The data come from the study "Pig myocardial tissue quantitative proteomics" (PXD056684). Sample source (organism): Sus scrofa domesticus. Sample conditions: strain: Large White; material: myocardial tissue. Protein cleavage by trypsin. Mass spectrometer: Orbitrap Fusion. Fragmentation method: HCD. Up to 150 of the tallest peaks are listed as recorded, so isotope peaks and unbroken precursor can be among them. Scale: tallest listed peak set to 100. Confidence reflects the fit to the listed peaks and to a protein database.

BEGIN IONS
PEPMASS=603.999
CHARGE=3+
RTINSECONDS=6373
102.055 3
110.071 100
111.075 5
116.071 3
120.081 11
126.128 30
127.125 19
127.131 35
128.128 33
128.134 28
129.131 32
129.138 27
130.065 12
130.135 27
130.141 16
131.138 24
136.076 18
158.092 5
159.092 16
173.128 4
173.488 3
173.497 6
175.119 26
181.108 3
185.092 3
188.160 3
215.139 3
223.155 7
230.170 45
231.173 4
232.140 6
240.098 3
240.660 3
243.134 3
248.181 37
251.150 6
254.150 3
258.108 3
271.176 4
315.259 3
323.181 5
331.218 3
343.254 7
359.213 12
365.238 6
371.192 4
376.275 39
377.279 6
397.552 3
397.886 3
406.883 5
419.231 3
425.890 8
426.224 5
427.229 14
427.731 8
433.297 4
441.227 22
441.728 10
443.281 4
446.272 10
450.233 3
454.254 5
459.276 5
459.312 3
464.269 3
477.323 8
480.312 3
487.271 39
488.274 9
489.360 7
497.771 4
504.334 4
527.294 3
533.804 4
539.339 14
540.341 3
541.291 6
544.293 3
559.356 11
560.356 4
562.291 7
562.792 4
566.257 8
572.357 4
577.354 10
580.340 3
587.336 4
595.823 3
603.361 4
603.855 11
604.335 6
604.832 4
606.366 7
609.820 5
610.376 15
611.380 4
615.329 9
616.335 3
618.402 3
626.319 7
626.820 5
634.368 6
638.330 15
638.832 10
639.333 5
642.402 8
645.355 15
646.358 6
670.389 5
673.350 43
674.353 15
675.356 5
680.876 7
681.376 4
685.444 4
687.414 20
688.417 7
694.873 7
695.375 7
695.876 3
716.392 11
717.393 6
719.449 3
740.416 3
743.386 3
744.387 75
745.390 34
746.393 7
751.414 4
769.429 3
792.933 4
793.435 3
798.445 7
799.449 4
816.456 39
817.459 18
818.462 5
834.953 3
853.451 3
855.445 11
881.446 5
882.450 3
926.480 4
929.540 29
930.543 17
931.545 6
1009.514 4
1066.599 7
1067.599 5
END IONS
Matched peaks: y1 (175.12), y4 (446.27), y5 (559.36), y6 (687.41), y7 (816.46), y8 (929.54), y9 (1066.60), y9^2+ (533.80), b1 (359.21), b2 (487.27), b3 (673.35), b4 (744.39), b5 (881.45), b5^2+ (441.23), b6^2+ (497.77), b7^2+ (562.29), b8^2+ (626.32), y1-NH3 (158.09), y2-NH3 (271.18), y6-NH3 (670.39), y7-H2O (798.45), a1 (331.22), a2 (459.28), a3 (645.36), a4 (716.39), a5 (853.45), LE-CO internal (215.14), HL-CO internal (223.16), EQ-H2O internal (240.10), LE internal (243.13), HL internal (251.15), EQ internal (258.11), LEQ internal (371.19), immonium E (102.06), immonium H (110.07), immonium W (159.09), intact tag (230.17), reporter ion (126.13), reporter ion (127.13), reporter ion (127.13), reporter ion (128.13), reporter ion (128.13), reporter ion (129.13), reporter ion (129.14), reporter ion (130.14), reporter ion (130.14), reporter ion (131.14), immonium H M+1 (111.08), intact tag M+1 (231.17), b5^2+ M+1 (441.73), b2 M+1 (488.27), y5 M+1 (560.36), b7^2+ M+1 (562.79), b8^2+ M+1 (626.82), a3 M+1 (646.36), b3 M+1 (674.35), b3 M+2 (675.36), y6 M+1 (688.42), a4 M+1 (717.39), b4 M+1 (745.39), b4 M+2 (746.39), y7-H2O M+1 (799.45), y7 M+1 (817.46), y7 M+2 (818.46), b5 M+1 (882.45), y8 M+1 (930.54), y8 M+2 (931.55), y9 M+1 (1067.60)
Possible identities: {"[+229.1629]-EQWAHLEQLSAIR": "99%"}
PTMs: a TMT 6/10/11-plex tag on the N-terminus; Molecular formula: C78[13C]4H129N22[15N]O23; Explained intensity: 67%; Backbone bonds with an ion: 10 of 12; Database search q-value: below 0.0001; Neutral mass: 1808.975 Da